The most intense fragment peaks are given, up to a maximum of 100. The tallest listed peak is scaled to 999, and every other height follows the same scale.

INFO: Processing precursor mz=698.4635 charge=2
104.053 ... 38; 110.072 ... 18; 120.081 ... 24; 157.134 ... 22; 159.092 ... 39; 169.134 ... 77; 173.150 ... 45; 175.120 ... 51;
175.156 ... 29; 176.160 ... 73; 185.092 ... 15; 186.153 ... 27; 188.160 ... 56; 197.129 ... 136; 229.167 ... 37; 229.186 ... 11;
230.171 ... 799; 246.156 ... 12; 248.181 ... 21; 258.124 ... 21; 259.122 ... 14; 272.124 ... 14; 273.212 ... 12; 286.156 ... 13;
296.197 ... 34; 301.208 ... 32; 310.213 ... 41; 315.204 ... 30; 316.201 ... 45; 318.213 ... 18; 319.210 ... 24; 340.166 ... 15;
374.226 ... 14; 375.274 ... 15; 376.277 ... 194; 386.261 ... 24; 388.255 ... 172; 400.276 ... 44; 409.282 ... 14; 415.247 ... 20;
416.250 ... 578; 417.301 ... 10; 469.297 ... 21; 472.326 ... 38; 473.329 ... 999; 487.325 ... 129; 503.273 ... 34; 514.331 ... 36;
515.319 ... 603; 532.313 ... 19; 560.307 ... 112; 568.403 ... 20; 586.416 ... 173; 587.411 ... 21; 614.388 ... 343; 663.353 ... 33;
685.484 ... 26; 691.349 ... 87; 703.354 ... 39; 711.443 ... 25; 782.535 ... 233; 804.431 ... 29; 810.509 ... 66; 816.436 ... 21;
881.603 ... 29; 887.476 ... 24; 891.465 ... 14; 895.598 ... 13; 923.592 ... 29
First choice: [+229.1629]-WVVPVLPK[+229.1629]
Match confidence: secure, 99%
Calculated mass: 1394.9055 Da; Error: +4.9 ppm; Intensity explained: 78%; Bond coverage: 7 of 7; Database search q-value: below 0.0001; Stretches of unproven order: none
Fragment assignments:
y1 +K[+229.1629]	376.277
y2 +P	473.329
y3 +L	586.416
y4 +V	685.484
y5 +P	782.535
y6 +V	881.603
b1 +[+229.1629]-W	416.250
b2 +V	515.319
b3 +V	614.388
b4 +P	711.443
b5 +V	810.509
b6 +L	923.592
y3-H2O	568.403
a1	388.255
a2	487.325
a6	895.598
internal VP-CO	169.134
internal VP	197.129
internal VVP	296.197
internal PVL	310.213
internal VPVL	409.282
imm. W	159.092
whole tag	230.171

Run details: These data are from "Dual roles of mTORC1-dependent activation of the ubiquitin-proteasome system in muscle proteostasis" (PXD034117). The material is from Mus musculus. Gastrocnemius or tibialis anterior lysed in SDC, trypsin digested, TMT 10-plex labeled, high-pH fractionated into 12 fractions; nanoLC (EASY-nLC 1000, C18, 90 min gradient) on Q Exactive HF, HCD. Experimental condition: material: skeletal muscle. The digestion used trypsin. The instrument was Q Exactive HF.